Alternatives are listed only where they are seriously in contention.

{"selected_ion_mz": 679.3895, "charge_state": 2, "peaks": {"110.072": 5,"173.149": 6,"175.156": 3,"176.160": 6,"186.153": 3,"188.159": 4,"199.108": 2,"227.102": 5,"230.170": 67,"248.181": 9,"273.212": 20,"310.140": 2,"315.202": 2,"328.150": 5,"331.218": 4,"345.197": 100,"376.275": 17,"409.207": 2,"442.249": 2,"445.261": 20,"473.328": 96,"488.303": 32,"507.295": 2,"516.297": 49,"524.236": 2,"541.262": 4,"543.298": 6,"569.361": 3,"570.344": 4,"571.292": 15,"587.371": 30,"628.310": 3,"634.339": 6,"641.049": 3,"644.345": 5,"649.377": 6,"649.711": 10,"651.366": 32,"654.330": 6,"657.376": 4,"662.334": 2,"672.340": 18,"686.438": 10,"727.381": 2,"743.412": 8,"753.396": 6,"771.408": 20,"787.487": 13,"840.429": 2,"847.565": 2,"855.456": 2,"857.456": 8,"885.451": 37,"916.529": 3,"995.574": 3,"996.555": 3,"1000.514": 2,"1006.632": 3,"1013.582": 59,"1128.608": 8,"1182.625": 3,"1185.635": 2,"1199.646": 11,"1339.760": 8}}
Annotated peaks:
376.275	y1
473.328	y2
587.371	y3
686.438	y4
787.487	y5
916.529	y6
1013.582	y7
507.295	y7++
345.197	b1
442.249	b2
571.292	b3
672.340	b4
771.408	b5
885.451	b6
569.361	y3-H2O
570.344	y3-NH3
995.574	y7-H2O
996.555	y7-NH3
654.330	b4-H2O
753.396	b5-H2O
543.298	a3
644.345	a4
743.412	a5
857.456	a6
199.108	int. PE-CO
227.102	int. PE
310.140	int. PET-H2O
328.150	int. PET
541.262	int. PETVN
230.170	cleaved tag
Assignment: [TMT6plex]-DPETVNPK[TMT6plex], probability 0.99
Molecular formula: C54[13C]8H102N12[15N]2O19
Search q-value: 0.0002
Protein's organism: Staphylococcus aureus
Precursor neutral mass: 1356.764 Da
Order not fixed by the main ion series: none

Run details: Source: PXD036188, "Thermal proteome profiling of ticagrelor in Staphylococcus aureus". Organism(s): Staphylococcus aureus. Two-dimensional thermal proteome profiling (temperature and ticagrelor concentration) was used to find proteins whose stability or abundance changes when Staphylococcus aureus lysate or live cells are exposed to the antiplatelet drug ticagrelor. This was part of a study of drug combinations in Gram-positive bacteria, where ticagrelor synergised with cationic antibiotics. Cells or lysate treated with ticagrelor doses, heated across a temperature range; soluble protein collected, processed by modified SP3, trypsin-digested, TMT-labelled, analysed by shotgun LC-MS/MS on a Q Exactive Orbitrap. Conditions of this sample: tmt mix: ticagrelor doses and temperatures (2D thermal proteome profiling). The digest was prepared with trypsin. The peptides were measured on Q Exactive.